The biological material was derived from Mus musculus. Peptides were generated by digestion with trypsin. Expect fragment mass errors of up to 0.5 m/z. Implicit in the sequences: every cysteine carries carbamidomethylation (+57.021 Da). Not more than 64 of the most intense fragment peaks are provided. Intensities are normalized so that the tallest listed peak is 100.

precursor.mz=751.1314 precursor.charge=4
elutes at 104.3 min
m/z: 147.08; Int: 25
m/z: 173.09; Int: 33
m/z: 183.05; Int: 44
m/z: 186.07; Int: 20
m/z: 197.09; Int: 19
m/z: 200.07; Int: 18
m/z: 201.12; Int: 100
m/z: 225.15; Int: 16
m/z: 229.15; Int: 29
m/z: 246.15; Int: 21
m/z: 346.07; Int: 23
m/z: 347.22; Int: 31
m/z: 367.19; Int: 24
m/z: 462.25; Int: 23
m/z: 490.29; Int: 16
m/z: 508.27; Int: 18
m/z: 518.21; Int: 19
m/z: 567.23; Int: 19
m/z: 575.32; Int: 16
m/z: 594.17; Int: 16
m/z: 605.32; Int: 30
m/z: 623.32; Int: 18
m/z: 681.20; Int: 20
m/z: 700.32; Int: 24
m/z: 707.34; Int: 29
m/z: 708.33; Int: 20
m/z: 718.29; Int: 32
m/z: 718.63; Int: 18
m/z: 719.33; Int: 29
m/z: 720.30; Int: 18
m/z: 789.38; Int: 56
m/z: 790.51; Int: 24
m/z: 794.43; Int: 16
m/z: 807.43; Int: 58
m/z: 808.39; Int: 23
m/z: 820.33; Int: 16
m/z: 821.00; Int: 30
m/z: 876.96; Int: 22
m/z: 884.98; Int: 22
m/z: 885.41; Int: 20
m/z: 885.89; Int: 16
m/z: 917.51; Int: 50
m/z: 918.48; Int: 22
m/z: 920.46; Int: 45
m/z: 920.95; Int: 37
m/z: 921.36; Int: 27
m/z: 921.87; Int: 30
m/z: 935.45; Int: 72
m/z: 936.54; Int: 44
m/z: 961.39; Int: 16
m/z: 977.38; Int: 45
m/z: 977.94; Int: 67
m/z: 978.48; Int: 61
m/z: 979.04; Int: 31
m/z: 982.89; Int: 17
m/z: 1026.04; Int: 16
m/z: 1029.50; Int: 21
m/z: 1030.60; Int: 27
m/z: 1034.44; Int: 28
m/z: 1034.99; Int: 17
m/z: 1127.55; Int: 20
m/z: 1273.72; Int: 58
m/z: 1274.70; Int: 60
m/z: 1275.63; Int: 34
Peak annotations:
| m/z | ion |
|---|---|
| 201.12 | a2 |
| 935.45 | b9 |
| 807.43 | b8 |
| 1273.72 | y10 |
| 789.38 | b8-H2O |
| 917.51 | b9-H2O |
| 977.38 | y16^2+ |
| 920.46 | y15^2+ |
| 936.54 | b9 isotope |
| 347.22 | y3 |
| 605.32 | b6-H2O |
| 229.15 | b2 |
| 1034.44 | y17^2+ |
| 1030.60 | b10-H2O |
| 147.08 | y1 |
| 790.51 | b8-H2O isotope |
| 808.39 | b8 isotope |
| 462.25 | y4 |
| 884.98 | y14^2+ |
| 246.15 | y2 |
| 1029.50 | y8 |
| 518.21 | b5-H2O |
| 623.32 | b6 |
| 508.27 | a5 |
| 575.32 | y5 |
| 820.33 | y13^2+ |
Possible peptides: {"EVLGHSIAQLNAENDHPFYYKIDTVK": "99%"}
Modified residues: none | Share of listed intensity explained: 48% | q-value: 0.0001 | Order taken from the database: E1-V2, L3-S6, I7-A8, N14-H16, P17-F18, Y19-K21